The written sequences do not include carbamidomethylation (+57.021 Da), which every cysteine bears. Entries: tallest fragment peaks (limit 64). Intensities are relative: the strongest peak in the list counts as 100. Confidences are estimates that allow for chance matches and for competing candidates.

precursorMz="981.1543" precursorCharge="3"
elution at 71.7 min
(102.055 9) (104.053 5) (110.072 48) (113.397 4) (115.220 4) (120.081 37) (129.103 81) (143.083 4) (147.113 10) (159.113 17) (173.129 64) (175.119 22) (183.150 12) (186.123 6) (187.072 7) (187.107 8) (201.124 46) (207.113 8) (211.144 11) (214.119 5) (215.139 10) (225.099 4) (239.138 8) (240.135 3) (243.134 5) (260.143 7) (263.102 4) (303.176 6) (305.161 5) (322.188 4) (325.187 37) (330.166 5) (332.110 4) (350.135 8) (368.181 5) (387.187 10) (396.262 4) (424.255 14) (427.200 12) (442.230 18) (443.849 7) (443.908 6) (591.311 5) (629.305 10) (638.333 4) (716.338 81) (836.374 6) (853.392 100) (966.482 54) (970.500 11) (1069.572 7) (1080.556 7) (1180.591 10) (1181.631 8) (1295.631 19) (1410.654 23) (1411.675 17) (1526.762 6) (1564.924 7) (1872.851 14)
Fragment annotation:
  102.055 Imm-E
  104.053 Imm-M
  110.072 Imm-H
  120.081 Imm-F
  159.113 int(VS-CO)
  173.129 a2
  175.119 y1
  183.150 int(PI-CO)
  186.123 int(NV-CO)
  187.072 int(EG)
  187.107 int(VS)
  201.124 b2
  211.144 int(PI)
  214.119 int(NV)
  215.139 int(TL)
  225.099 int(HS)
  243.134 int(LE)
  260.143 int(MK)
  263.102 int(FD)
  305.161 y2-NH3
  322.188 y2
  325.187 int(PIN)
  330.166 b3
  332.110 int(DDT)
  350.135 int(SFD)
  387.187 b4
  424.255 int(PINV)
  427.200 y7²⁺
  629.305 y5
  716.338 y6
  836.374 y7-NH3
  853.392 y7
  966.482 y8
  970.500 b9
  1069.572 b10
  1180.591 y10
  1295.631 y11
  1410.654 y12
  1872.851 y16
Peptide candidates:
#1 SLEGMKPINVSFDIDDTLLHSSGYFR | 0.99
PTMs: none; Molecular formula: C131H201N33O42S; Calculated monoisotopic mass: 2940.4328 Da; Mass error: +2.8 ppm; Bond coverage: 14 of 25; Protein: Class B acid phosphatase (aphA, A0A0B7GUH3)

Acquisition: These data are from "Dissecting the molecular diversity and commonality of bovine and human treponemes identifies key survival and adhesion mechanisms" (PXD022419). Sample conditions: material: cell pellet. Cleavage enzyme: trypsin. For these measurements the instrument was Q Exactive.